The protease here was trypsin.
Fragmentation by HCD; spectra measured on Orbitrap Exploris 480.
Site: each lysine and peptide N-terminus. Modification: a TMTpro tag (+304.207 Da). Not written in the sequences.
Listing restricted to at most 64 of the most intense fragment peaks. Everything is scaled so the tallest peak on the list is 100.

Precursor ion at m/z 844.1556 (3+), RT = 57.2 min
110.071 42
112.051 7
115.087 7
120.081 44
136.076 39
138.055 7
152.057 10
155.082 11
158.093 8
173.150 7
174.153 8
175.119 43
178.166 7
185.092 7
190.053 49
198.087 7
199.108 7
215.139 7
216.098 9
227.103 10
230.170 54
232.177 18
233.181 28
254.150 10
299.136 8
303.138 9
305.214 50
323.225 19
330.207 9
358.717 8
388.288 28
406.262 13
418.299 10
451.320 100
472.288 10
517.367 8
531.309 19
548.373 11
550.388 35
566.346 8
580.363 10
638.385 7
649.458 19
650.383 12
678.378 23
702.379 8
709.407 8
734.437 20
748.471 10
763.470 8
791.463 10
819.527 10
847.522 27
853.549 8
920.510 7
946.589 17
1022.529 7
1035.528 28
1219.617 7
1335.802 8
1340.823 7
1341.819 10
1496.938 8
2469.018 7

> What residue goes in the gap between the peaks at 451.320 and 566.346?
The residue matching the gap of 115.026 is aspartate (D), residue mass 115.027.

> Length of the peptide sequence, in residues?
Its length is 14 residues.

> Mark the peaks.
451.320 = y1; 305.214 = cleaved tag; 120.081 = F immonium; 1035.528 = b6; 678.378 = b3; 531.309 = b2; 650.383 = a3; 748.471 = y8 2+; 791.463 = b4; 566.346 = y2; 763.470 = a4; 920.510 = b5; 1219.617 = b8

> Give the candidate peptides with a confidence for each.
PEFLEDPSVLTKDK (prob. 99%)

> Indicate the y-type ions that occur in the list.
y1, y2 and y8.

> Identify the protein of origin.
Lamina-associated polypeptide 2, isoform alpha (TMPO, P42166), residues 2 to 15.